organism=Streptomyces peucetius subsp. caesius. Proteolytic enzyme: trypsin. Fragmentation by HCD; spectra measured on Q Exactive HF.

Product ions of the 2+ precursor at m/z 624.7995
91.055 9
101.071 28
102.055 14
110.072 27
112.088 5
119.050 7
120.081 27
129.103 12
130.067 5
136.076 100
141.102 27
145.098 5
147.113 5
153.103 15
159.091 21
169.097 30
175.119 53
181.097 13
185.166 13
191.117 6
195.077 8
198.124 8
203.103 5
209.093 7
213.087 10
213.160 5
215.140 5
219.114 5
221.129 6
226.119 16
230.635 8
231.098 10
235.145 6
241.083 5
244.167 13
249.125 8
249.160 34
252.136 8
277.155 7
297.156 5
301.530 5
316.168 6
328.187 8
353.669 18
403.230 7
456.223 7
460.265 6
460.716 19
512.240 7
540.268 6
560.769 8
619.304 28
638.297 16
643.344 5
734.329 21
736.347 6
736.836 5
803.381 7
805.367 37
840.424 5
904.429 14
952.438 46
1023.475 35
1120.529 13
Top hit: [Carbamidomethyl]-APAFADSEVER
Posterior probability: 0.75
Other contenders: none found
Peak assignments: 175.119 (y1) | 403.230 (y3) | 619.304 (y5) | 734.329 (y6) | 805.367 (y7) | 952.438 (y8) | 1023.475 (y9) | 512.240 (y9++) | 1120.529 (y10) | 560.769 (y10++) | 226.119 (b2) | 297.156 (b3) | 101.071 (a1) | 198.124 (a2) | 316.168 (internal PAF) | 102.055 (imm(E)) | 112.088 (imm(R-NH3)) | 120.081 (imm(F))